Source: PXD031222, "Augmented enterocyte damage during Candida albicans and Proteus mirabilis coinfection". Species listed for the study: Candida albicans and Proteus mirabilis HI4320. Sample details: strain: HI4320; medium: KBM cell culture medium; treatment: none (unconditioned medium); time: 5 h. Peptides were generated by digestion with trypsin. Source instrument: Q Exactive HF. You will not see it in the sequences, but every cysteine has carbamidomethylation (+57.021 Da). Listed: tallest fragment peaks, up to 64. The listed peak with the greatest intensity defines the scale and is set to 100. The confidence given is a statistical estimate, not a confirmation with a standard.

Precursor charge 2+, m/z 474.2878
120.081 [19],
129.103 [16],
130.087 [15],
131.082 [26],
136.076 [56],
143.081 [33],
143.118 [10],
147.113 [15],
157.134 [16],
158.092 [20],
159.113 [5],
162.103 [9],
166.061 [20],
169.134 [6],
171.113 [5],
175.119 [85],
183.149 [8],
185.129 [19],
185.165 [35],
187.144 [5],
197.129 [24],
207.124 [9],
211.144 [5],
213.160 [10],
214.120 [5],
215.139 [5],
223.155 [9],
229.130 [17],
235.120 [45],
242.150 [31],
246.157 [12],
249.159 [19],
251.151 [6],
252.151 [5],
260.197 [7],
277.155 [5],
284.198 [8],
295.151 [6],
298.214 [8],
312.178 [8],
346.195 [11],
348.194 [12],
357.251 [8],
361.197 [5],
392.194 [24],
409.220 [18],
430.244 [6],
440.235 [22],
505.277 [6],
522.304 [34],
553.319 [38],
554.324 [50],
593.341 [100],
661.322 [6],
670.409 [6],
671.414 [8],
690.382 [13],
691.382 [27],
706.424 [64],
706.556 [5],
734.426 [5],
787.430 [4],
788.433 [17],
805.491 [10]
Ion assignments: 175.12 y1 | 246.16 y2 | 409.22 y3 | 522.30 y4 | 593.34 y5 | 706.42 y6 | 805.49 y7 | 143.08 b2 | 242.15 b3 | 158.09 y1-NH3 | 229.13 y2-NH3 | 392.19 y3-NH3 | 505.28 y4-NH3 | 143.12 AV-CO internal | 157.13 IA-CO internal | 171.11 AV internal | 185.13 IA internal | 185.17 VI-CO internal | 213.16 VI internal | 249.16 IY-CO internal | 277.16 IY internal | 284.20 AVI internal | 298.21 IAI internal | 348.19 AIY internal | 136.08 Y immonium
Candidates:
- AAVIAIYAR [secure, 99%]
PTMs: none
Chemical formula: C44H74N12O11
Precursor error: +1.1 ppm
Organism: Proteus mirabilis
Stretches of unproven order: none